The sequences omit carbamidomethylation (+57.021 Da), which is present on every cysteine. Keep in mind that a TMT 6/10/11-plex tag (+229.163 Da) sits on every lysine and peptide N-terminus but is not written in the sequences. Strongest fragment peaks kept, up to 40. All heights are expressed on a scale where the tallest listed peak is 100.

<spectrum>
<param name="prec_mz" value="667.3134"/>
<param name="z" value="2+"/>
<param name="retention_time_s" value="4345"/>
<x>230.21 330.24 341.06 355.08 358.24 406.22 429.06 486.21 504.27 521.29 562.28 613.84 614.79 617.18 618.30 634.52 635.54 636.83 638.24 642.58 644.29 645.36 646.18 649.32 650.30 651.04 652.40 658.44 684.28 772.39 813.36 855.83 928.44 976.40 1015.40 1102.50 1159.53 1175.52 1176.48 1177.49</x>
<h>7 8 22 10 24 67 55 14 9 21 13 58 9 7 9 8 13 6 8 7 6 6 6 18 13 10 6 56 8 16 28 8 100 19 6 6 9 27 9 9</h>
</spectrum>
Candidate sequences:
1. QYYEDSSGR	very strong, 99%
Calculated monoisotopic mass: 1332.6149 Da; Mass error: -2.0 ppm; Intensity explained: 51%; Bonds covered: 7 of 8; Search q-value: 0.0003; Protein: Integrin beta-3 (Itgb3, Q8R2H2); Protein positions: 693-701; Protein's organism: Rattus norvegicus; Neutral mass: 1332.612 Da; Peptide ends: one end was not made by the enzyme
Assignments:
* 406.22 = y4
* 650.30 = y6
* 813.36 = y7
* 976.40 = y8
* 358.24 = b1
* 684.28 = b3
* 928.44 = b5
* 1015.40 = b6
* 1102.50 = b7
* 1159.53 = b8
* 330.24 = a1
* 504.27 = b2-NH3 or y5-NH3
* 521.29 = y5 or b2
* 658.44 = parent-H2O 2+

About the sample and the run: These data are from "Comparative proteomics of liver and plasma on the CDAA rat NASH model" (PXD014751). The sample was obtained from Rattus norvegicus. The sample: strain: Han Wistar (RjHan:WI); time: 12 weeks on diet; diet: CDAA and CSAA animals mixed in one TMT plex. Protease for the digest: trypsin. Spectra were recorded on Orbitrap Fusion Lumos using CID fragmentation. Fragment tolerance: 0.5 m/z.